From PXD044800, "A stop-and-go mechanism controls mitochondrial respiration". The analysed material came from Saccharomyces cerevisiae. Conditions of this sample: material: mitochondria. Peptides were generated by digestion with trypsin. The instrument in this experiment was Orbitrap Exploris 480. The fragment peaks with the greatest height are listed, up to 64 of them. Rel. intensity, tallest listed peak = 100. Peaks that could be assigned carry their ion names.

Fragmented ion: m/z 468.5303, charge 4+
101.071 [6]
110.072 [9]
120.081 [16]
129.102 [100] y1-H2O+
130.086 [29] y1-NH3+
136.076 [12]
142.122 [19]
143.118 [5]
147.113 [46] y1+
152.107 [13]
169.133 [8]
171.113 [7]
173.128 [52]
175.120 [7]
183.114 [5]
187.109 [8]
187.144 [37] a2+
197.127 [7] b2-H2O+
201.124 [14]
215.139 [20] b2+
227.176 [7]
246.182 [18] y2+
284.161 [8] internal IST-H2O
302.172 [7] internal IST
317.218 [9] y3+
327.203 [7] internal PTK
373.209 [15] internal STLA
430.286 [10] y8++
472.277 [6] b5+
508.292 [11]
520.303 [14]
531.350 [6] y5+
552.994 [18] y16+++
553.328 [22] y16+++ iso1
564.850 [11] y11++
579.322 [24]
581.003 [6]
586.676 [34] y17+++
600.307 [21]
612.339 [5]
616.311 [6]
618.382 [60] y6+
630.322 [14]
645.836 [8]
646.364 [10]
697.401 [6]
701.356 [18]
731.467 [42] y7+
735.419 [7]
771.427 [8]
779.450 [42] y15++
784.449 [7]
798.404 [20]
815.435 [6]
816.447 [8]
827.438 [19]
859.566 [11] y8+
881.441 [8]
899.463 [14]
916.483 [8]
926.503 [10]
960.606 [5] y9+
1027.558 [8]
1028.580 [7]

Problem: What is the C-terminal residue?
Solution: Residue: lysine (K).

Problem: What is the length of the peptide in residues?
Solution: Peptide length = 18 residues.

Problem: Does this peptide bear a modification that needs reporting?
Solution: Nope.

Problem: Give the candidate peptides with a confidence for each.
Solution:
1) LTVSARDAPTKISTLAVK [0.99]

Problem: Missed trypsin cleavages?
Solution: 2, after R6 and K11.

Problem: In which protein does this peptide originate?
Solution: Cytochrome b-c1 complex subunit 2, mitochondrial (QCR2, P07257), residues 17 to 34.

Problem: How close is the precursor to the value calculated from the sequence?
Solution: +1.8 ppm, based on a calculated m/z of 468.5295.

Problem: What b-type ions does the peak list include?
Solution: b2 and b5.